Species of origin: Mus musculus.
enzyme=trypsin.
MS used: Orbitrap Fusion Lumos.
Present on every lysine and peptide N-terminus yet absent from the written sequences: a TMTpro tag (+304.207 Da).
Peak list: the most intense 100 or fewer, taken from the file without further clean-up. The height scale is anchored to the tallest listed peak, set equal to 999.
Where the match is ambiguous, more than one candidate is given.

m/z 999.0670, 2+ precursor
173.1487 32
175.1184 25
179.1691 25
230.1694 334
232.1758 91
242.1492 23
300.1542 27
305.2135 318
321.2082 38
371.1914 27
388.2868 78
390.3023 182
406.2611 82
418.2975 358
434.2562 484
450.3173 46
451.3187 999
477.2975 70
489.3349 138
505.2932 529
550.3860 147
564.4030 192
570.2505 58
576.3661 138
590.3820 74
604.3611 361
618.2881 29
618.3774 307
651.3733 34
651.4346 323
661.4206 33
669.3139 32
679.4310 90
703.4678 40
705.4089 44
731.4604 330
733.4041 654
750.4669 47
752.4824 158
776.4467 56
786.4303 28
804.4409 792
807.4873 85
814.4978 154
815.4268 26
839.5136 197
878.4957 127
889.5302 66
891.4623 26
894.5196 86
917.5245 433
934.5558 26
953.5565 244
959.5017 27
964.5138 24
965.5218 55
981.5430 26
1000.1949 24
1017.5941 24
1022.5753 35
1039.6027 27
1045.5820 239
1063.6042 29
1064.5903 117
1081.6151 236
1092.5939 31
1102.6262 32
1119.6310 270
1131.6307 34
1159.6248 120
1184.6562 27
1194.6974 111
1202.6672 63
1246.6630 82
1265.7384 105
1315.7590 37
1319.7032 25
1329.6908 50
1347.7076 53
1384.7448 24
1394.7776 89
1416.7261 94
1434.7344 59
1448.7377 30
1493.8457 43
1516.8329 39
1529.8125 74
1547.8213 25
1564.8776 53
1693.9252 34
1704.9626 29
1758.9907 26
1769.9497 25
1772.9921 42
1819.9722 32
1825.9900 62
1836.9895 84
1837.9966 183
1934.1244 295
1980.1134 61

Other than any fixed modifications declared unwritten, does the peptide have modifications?
Yes. To be listed: oxidation on M5.

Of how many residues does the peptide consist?
A total of 14 residues.

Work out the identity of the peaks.
y1 (451.3187); y2 (550.3860); y3 (679.4310); y4 (750.4669); y5 (807.4873); y6 (894.5196); y8 (1022.5753); y9 (1119.6310); b1 (418.2975); b2 (489.3349); b3 (618.3774); b4 (731.4604); b5 (878.4957); y3-H2O (661.4206); y10-CH4SO (1202.6672); y11-CH4SO (1315.7590); b5-CH4SO (814.4978); b8-CH4SO (1039.6027); a1 (390.3023); a3 (590.3820); a4 (703.4678); int(AEV) (300.1542); whole tag (305.2135)

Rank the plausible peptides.
IAELM[+15.9949]PGASGAEVK 99%